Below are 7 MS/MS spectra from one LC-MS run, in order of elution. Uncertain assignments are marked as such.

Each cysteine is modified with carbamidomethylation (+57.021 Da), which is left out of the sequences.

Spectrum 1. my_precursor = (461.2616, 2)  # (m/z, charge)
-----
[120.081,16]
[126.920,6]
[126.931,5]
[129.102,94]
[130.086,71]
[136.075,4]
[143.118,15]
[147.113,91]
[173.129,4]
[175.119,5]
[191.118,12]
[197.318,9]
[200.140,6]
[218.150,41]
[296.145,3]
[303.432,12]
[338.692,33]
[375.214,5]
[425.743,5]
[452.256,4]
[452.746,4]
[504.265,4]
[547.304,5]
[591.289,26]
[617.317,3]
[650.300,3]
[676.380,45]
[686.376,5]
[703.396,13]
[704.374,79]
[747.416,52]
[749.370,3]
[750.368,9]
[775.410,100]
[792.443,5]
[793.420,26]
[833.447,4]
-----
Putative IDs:
  AFRESLAK (confidence 98%)
Intensity explained: 80%
What each peak is:
| m/z | ion |
|---|---|
| 120.081 | imm. F |
| 129.102 | y1-H2O |
| 130.086 | y1-NH3 |
| 147.113 | y1 |
| 191.118 | a2 |
| 200.140 | y2-H2O |
| 218.150 | y2 |
| 296.145 | b5^2 |
| 375.214 | b3 |
| 425.743 | y7^2 |
| 452.256 | p-H2O^2 |
| 452.746 | p-NH3^2 |
| 547.304 | y5 |
| 591.289 | b5 |
| 676.380 | a6 |
| 704.374 | b6 |
| 747.416 | a7 |
| 775.410 | b7 |
| 833.447 | y7-NH3 |

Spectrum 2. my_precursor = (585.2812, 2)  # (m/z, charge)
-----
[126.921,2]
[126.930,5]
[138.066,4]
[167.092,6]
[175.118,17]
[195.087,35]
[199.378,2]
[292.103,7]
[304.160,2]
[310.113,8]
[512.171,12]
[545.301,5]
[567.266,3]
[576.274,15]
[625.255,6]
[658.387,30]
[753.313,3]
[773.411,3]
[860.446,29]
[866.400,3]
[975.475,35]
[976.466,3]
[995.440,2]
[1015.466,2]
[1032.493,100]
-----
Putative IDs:
  HGDLQSEEVR (confidence 75%)
  anything else (confidence 25%)
What each peak is:
| m/z | ion |
|---|---|
| 167.092 | a2 |
| 175.118 | y1 |
| 195.087 | b2 |
| 292.103 | b3-H2O |
| 310.113 | b3 |
| 576.274 | p-H2O^2 |
| 860.446 | y7 |
| 975.475 | y8 |
| 995.440 | b9 |
| 1015.466 | y9-NH3 |
| 1032.493 | y9 |

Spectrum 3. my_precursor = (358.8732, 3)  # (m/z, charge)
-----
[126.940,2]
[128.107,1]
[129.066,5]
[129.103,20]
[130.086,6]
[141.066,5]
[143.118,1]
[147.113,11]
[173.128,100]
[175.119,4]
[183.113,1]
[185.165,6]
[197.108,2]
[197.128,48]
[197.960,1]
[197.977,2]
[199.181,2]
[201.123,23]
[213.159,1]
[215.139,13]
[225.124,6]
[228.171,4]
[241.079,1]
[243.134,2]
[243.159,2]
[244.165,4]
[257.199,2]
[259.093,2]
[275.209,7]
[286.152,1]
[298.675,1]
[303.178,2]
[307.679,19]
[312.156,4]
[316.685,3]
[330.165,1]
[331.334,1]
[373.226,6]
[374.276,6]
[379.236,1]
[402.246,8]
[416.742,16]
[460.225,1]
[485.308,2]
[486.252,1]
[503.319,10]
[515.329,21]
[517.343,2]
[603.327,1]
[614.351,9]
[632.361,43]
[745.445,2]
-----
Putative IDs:
  ELSIEEVKK (confidence 99%)
Intensity explained: 43%
What each peak is:
| m/z | ion |
|---|---|
| 129.103 | y1-H2O |
| 130.086 | y1-NH3 |
| 147.113 | y1 |
| 215.139 | a2 |
| 225.124 | b2-H2O |
| 243.134 | b2 |
| 243.159 | y4-H2O^2 |
| 257.199 | y2-H2O |
| 275.209 | y2 |
| 307.679 | y5-H2O^2 |
| 312.156 | b3-H2O |
| 316.685 | y5^2 |
| 330.165 | b3 |
| 373.226 | y6^2 |
| 374.276 | y3 |
| 416.742 | y7^2 |
| 485.308 | y4-H2O |
| 486.252 | internal-EEVK |
| 503.319 | y4 |
| 614.351 | y5-H2O |
| 632.361 | y5 |
| 745.445 | y6 |

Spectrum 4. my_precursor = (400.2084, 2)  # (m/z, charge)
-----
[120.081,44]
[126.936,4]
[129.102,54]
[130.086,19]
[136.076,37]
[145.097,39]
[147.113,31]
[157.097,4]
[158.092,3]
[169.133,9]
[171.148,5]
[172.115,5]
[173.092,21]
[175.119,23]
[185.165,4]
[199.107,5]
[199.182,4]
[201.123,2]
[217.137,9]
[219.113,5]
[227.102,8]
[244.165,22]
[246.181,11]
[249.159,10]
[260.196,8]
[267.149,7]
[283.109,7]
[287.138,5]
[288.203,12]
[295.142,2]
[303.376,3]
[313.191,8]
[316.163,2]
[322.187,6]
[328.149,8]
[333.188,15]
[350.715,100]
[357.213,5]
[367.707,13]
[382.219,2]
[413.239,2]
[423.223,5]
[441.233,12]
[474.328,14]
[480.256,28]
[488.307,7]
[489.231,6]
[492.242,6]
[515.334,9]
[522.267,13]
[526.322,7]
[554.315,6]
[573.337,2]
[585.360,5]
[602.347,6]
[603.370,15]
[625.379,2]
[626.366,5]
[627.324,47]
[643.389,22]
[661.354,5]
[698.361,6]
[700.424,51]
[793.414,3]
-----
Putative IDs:
  TAFFTGR (confidence 85%)
  anything else (confidence 15%)
Intensity explained: 26%
What each peak is:
| m/z | ion |
|---|---|
| 120.081 | imm. F |
| 145.097 | a2 |
| 158.092 | y1-NH3 |
| 173.092 | b2 |
| 175.119 | y1 |
| 316.163 | y3-NH3 |
| 333.188 | y3 |
| 480.256 | y4 |
| 627.324 | y5 |
| 698.361 | y6 |

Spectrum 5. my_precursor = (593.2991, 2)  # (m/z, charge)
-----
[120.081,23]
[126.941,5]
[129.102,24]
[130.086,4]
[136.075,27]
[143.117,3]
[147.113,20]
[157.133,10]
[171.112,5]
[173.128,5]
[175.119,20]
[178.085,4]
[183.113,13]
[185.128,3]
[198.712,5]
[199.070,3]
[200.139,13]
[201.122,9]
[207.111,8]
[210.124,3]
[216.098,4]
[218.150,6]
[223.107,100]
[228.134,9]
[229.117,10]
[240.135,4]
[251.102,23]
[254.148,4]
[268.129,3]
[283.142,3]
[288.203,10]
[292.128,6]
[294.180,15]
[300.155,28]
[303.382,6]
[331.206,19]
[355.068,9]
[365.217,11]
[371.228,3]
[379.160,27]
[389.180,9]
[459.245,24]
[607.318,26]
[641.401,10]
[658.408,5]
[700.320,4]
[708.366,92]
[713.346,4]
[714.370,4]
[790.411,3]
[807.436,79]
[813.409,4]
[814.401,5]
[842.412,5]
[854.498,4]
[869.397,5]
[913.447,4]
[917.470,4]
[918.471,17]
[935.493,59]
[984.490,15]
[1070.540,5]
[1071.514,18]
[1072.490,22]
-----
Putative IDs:
  SYQVTFEGVR (confidence 95%)
Intensity explained: 64%
What each peak is:
| m/z | ion |
|---|---|
| 120.081 | imm. F |
| 136.075 | imm. Y |
| 173.128 | internal-VT-CO |
| 175.119 | y1 |
| 183.113 | internal-VT-H2O |
| 200.139 | internal-QV-CO |
| 201.122 | internal-VT |
| 223.107 | a2 |
| 228.134 | internal-QV |
| 251.102 | b2 |
| 292.128 | internal-YQ |
| 331.206 | y3 |
| 379.160 | b3 |
| 459.245 | y8-H2O^2 |
| 607.318 | y5 |
| 708.366 | y6 |
| 790.411 | y7-NH3 |
| 807.436 | y7 |
| 918.471 | y8-NH3 |
| 935.493 | y8 |

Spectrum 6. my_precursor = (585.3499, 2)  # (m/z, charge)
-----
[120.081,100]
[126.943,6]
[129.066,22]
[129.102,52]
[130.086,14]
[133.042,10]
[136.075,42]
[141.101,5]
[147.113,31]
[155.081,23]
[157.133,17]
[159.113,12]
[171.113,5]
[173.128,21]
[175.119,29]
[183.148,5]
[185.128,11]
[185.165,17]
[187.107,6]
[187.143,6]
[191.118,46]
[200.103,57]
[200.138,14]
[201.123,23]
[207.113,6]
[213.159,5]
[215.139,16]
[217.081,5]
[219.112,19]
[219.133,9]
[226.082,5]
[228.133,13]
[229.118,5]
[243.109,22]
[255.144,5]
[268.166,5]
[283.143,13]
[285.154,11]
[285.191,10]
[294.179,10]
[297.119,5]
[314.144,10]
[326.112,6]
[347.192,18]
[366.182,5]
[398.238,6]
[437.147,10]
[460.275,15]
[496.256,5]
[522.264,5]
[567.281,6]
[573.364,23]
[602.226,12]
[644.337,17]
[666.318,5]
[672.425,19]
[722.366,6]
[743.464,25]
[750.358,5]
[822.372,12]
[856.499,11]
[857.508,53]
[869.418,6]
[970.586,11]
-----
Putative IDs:
  GAALNAVIIAEK (confidence 99%)
Intensity explained: 35%
What each peak is:
| m/z | ion |
|---|---|
| 129.066 | b2 |
| 129.102 | y1-H2O |
| 130.086 | y1-NH3 |
| 147.113 | y1 |
| 200.103 | b3 |
| 285.154 | internal-NAV |
| 347.192 | y3 |
| 398.238 | internal-LNAV |
| 460.275 | y4 |
| 573.364 | y5 |
| 672.425 | y6 |
| 743.464 | y7 |
| 857.508 | y8 |
| 970.586 | y9 |

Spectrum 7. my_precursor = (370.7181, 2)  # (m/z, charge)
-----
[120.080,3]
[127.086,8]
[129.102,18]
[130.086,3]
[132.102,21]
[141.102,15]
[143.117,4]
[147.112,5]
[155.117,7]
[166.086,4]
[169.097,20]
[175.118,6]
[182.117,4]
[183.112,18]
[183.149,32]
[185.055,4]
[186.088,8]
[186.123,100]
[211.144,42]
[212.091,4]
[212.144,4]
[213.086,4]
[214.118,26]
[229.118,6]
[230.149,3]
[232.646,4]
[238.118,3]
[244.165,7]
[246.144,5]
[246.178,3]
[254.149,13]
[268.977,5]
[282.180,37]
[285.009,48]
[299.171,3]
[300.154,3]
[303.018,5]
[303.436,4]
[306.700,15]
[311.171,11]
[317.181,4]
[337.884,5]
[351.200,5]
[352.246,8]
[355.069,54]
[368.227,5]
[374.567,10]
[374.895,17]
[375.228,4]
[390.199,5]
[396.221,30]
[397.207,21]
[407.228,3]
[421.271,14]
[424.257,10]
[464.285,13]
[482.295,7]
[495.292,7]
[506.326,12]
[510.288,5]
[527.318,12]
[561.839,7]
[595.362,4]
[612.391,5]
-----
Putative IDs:
  NVPLANL (confidence 75%)
  anything else (confidence 25%)
What each peak is:
| m/z | ion |
|---|---|
| 132.102 | y1 |
| 186.123 | a2 |
| 214.118 | b2 |
| 229.118 | y2-NH3 |
| 246.144 | y2 |
| 282.180 | internal-PLA |
| 299.171 | y3-H2O |
| 300.154 | y3-NH3 |
| 311.171 | b3 |
| 317.181 | y3 |
| 396.221 | internal-PLAN |
| 407.228 | b4-NH3 |
| 424.257 | b4 |
| 495.292 | b5 |
| 510.288 | y5-NH3 |
| 527.318 | y5 |

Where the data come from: Protease used: trypsin. The fragments were produced by HCD.